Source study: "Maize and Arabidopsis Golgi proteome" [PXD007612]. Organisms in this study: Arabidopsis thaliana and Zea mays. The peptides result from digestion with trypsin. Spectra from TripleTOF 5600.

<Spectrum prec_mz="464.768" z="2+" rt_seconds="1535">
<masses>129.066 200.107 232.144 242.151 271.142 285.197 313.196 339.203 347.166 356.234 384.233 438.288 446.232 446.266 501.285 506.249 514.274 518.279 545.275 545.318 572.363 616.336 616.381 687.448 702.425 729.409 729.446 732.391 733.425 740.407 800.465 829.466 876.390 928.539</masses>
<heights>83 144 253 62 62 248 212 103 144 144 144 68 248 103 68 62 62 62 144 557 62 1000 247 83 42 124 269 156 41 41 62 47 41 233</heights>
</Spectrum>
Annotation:
y6	616.336
y5	545.318
y2	232.144
a4	285.197
y4	446.232
b4	313.196
b3	200.107
y3	347.166
a5	356.234
b5	384.233
y7	729.409
b2	129.066
int. GAL	242.151
y8	800.465
Matches:
  AGALAVVDGR (firm)
Modifications: none; Calculated monoisotopic mass: 927.5138 Da; Share of listed intensity explained: 63%; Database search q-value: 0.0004; Neutral mass: 927.521 Da; Order not fixed by the main ion series: A1-G2, G9-R10